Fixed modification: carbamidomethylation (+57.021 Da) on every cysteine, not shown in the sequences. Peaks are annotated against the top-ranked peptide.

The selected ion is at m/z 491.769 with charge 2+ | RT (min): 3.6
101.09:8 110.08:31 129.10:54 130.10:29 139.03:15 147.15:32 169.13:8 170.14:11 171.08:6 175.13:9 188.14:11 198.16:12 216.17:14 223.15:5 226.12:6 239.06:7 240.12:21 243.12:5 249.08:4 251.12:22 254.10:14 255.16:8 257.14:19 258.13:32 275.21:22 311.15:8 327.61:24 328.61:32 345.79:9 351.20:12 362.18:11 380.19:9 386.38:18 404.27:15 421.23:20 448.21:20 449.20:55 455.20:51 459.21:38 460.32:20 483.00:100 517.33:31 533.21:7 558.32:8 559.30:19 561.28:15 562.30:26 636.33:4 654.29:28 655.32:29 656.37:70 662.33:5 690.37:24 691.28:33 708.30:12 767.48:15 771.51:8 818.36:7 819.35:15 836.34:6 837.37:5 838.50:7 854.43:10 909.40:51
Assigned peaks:
147.15 y1 +K
275.21 y2 +Q
404.27 y3 +E
517.33 y4 +L
654.29 y5 +H
767.48 y6 +I
854.43 y7 +S
216.17 b2 +QS
708.30 b6
129.10 y1-H2O
257.14 y2-H2O
636.33 y5-H2O
198.16 b2-H2O
311.15 b3-H2O
448.21 b4-H2O
561.28 b5-H2O
562.30 b5-NH3
690.37 b6-H2O
818.36 b7-H2O
819.35 b7-NH3
101.09 a1
188.14 a2
483.00 precursor-H2O++
110.08 immonium H
Putative IDs:
* QSIHLEQK - 99%
PTMs: none
Elemental formula: C42H71N13O14
Matched intensity: 42%
Cleavages seen: 7 of 7
Neutral mass: 981.523 Da

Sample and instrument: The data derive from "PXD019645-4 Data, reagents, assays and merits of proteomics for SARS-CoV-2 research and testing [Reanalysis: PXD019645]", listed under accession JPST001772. Proteins were proteolysed with trypsin. The measurements were made on Orbitrap Fusion Lumos. Fragments were measured at unit resolution, so match them within 0.5 m/z.